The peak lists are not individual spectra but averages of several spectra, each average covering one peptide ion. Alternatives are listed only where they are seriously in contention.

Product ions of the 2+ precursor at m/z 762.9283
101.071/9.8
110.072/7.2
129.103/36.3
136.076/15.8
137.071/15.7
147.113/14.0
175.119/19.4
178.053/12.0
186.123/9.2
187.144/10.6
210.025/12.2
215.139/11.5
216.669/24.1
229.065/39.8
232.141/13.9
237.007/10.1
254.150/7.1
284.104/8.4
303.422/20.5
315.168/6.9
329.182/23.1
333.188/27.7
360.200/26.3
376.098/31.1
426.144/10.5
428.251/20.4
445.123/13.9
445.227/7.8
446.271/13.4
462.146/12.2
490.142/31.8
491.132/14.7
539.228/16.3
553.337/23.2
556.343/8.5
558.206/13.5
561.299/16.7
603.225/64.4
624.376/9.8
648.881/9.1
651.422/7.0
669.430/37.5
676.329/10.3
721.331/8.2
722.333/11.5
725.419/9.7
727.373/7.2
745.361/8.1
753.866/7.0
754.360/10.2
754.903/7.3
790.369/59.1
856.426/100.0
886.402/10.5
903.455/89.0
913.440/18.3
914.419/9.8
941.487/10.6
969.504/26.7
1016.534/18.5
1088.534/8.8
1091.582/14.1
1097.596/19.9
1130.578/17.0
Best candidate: TLNVKIPAGVGN(deam)GQR, 99%
Modified residues: deamidation on N12; Molecular formula: C65H113N21O21; Monoisotopic mass: 1523.8420 Da; Explained intensity: 26%; Bonds covered: 7 of 14; Protein match: Curved DNA-binding protein (cbpA, P36659); Location: 159-173; Protein's organism: Escherichia coli
Peak assignments: {"imm Q": 101.07, "y1": 175.12, "a2": 187.14, "b2": 215.14, "b3": 329.18, "y3": 360.20, "b4": 428.25, "b5": 556.34, "b6-18": 651.42, "b6": 669.43, "y9": 856.43, "y10": 969.50, "y11": 1097.60}

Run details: The sample originates from Escherichia coli. The data were collected using HCD fragmentation.